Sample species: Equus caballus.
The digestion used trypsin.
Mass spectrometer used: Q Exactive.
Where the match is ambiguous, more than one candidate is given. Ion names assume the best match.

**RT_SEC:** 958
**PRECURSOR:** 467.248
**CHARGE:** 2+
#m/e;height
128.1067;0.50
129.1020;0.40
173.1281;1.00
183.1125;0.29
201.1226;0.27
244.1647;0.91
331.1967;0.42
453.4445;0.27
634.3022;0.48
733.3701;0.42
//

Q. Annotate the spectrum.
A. y2 +PK (244.1647), y3 +S (331.1967), y6 +TSD (634.3022), y7 +V (733.3701), b2 +VT (201.1226), y1-H2O (129.1020), b2-H2O (183.1125), a2 (173.1281)

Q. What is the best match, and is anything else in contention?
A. VTVTSDSPK, probability 0.99